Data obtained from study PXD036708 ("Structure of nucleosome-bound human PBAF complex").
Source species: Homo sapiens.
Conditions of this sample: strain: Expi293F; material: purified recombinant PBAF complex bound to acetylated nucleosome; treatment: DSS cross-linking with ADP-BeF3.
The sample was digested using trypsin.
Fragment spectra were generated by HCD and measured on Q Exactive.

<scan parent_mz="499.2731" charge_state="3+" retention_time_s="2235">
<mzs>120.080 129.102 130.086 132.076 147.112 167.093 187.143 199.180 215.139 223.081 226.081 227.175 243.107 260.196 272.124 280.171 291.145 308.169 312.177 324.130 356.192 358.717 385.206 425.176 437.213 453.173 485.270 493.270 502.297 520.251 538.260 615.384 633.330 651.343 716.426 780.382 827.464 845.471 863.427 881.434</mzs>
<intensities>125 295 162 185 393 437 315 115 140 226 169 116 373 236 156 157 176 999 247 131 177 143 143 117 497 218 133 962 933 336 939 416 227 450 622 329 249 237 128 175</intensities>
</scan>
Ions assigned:
  129.10 y1-H2O
  130.09 y1-NH3
  147.11 y1
  187.14 int(TI-CO)
  215.14 int(TI)
  243.11 int(NQ)
  260.20 y2
  308.17 b2
  356.19 int(INQ)
  358.72 y6(2+)
  437.21 b3
  485.27 y4-NH3
  493.27 precursor-H2O(3+)
  502.30 y4
  520.25 b4-H2O
  538.26 b4
  615.38 y5
  633.33 b5-H2O
  651.34 b5
  716.43 y6
  780.38 b6
  827.46 y7-H2O
  845.47 y7
  863.43 b7-H2O
  881.43 b7
Assignment: (cam)-IHETIETINQLK, probability 35% / IH(cam)ETIETINQLK, probability 35% / none of these, probability 30%